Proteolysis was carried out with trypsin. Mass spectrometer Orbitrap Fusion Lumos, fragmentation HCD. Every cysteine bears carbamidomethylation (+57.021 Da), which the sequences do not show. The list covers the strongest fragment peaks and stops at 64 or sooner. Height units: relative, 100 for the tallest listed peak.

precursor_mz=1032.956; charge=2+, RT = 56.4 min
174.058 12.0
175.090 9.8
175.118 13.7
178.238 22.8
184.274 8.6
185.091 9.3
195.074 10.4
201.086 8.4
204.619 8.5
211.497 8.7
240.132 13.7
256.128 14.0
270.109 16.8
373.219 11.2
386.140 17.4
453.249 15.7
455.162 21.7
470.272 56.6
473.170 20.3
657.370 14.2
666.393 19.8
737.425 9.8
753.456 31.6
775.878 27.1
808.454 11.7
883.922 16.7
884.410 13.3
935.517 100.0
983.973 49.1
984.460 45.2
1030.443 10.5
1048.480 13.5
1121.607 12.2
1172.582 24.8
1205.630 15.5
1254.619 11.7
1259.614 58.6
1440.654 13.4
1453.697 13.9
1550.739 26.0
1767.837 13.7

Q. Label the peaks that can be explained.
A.
m/z 175.118: y1 +R
m/z 373.219: y3 +PT
m/z 470.272: y4 +P
m/z 666.393: y6 +PV
m/z 737.425: y7 +A
m/z 808.454: y8 +A
m/z 1172.582: y11 +CGF
m/z 1259.614: y12 +S
m/z 1453.697: y14 +GH
m/z 1550.739: y15 +P
m/z 775.878: y15^2+
m/z 201.086: b2 +AE
m/z 453.249: y4-17
m/z 883.922: y17-98^2+
m/z 270.109: b3-98
m/z 983.973: p-98^2+
m/z 240.132: int AAP

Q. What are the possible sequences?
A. AES[+79.9663]FPGHSCGFAAPVPPTR - 99%

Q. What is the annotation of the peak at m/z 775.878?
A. Assignment for m/z 775.878: y15^2+, i.e. the last 15 residues (PGHSCGFAAPVPPTR), charge 2+.

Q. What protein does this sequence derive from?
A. Rho GTPase-activating protein 32 (Arhgap32, Q811P8), residues 1403 to 1421.